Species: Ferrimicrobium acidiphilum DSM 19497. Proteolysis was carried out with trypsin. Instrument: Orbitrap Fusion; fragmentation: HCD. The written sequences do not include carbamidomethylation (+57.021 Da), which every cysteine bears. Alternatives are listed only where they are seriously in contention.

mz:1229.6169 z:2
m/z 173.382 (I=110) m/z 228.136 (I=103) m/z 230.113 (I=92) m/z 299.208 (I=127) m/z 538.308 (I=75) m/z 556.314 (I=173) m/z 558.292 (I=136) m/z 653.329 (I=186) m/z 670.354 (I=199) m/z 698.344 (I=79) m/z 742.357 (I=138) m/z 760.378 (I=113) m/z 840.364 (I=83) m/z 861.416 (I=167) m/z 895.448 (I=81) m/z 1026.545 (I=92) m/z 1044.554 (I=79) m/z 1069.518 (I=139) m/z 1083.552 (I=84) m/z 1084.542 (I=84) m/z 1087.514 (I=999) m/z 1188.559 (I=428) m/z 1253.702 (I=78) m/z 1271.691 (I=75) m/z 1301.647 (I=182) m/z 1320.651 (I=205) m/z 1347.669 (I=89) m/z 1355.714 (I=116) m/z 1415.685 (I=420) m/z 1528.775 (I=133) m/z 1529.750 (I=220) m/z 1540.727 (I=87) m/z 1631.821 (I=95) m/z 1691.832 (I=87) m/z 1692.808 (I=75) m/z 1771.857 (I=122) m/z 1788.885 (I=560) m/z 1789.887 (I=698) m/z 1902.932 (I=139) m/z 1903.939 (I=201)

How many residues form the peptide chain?
The peptide has 21 residues.

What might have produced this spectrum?
1. LGGVTQNPYLNLTPETW[+15.9949]YFTK: good

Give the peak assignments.
- 228.136: b3
- 230.113: internal-TQ
- 538.308: b6-H2O
- 556.314: b6
- 558.292: y4
- 653.329: b7-NH3
- 670.354: b7
- 742.357: y5-H2O
- 760.378: y5
- 840.364: internal-PETW[+15.9949]YF
- 861.416: y6
- 1069.518: y8-H2O
- 1087.514: y8
- 1188.559: y9
- 1301.647: y10
- 1415.685: y11
- 1528.775: y12
- 1691.832: y13
- 1771.857: y14-NH3
- 1788.885: y14
- 1789.887: y14 iso1
- 1902.932: y15
- 1903.939: y15 iso1